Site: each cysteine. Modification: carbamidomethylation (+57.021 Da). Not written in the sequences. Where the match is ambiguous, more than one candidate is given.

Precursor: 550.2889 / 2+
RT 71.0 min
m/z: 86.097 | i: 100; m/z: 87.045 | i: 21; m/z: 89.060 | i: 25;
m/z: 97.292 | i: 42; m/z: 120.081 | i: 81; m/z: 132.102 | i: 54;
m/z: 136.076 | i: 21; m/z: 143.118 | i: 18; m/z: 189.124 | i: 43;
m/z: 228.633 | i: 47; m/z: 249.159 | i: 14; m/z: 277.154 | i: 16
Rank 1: YLSTALFDGL
Probability: 0.90
Bonds covered: 3 of 9
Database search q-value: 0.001
From protein: cysteine synthase (CCNA_03740, A0A0H3CE62)
Species: Caulobacter vibrioides
Observed mass: 1098.563 Da
Order not shown by the fragments: Y1-L2, S3-D8
Fragment ions: 86.10 [immonium L/I], 120.08 [immonium F], 132.10 [y1], 136.08 [immonium Y], 189.12 [y2], 249.16 [a2], 277.15 [b2]

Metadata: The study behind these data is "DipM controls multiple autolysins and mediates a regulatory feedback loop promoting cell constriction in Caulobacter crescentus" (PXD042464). The sample derives from Caulobacter vibrioides. The sample: strain: NA1000 derivative; material: cells; extract: anti-FLAG co-immunoprecipitation after formaldehyde crosslinking. The protease used was trypsin. Acquired on Q Exactive Plus with HCD.